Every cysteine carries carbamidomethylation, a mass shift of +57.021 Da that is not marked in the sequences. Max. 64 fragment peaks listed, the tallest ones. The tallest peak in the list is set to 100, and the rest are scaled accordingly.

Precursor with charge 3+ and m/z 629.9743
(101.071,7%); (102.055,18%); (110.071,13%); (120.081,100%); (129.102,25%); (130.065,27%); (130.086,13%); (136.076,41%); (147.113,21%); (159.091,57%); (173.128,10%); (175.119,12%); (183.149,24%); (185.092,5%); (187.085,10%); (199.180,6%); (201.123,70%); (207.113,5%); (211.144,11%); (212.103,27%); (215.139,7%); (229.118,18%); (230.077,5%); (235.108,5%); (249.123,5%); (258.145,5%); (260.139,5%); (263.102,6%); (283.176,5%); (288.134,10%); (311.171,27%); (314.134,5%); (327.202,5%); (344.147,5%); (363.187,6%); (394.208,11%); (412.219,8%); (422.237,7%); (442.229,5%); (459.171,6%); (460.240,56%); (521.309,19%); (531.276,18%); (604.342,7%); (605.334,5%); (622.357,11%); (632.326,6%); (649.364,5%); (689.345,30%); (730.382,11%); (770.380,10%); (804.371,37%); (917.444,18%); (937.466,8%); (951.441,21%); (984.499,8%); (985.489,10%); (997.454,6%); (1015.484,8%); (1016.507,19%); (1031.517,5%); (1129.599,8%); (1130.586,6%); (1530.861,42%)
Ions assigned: y1 +K = 147.113 | y3 +SE = 363.187 | y4 +P = 460.240 | y5 +A = 531.276 | y6 +T = 632.326 | y7 +G = 689.345 | y8 +D = 804.371 | y9 +F = 951.441 | b2 +PL = 211.144 | b4 +PN = 422.237 | b5 +V = 521.309 | b6 +T = 622.357 | b8 +WE = 937.466 | y1-H2O = 129.102 | y1-NH3 = 130.086 | y2-H2O = 258.145 | y4-H2O = 442.229 | b6-H2O = 604.342 | b6-NH3 = 605.334 | a2 = 183.149 | VT-CO internal = 173.128 | PS internal = 185.092 | VT internal = 201.123 | PN internal = 212.103 | FD-CO internal = 235.108 | TW-CO internal = 260.139 | FD internal = 263.102 | TW internal = 288.134 | PNV internal = 311.171 | PSE internal = 314.134 | PNVT internal = 412.219 | immonium E = 102.055 | immonium F = 120.081 | immonium W = 159.091
Peptide matches:
* PLPNVTWEFDGTAPSEK (99%)
Modified residues: none | Monoisotopic mass: 1886.9050 Da | Precursor error: -2.1 ppm | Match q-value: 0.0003

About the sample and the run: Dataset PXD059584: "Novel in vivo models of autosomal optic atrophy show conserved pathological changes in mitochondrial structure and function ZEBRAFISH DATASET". Species of origin: Danio rerio. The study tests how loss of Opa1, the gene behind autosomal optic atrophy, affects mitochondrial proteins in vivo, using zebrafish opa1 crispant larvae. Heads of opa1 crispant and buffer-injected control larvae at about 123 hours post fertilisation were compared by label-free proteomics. Sample conditions: material: larval heads. Proteins were cut into peptides with trypsin. Measurements were performed with Q Exactive as the instrument. Fragment m/z values are singly charged equivalents where a charge could be assigned, and as recorded otherwise.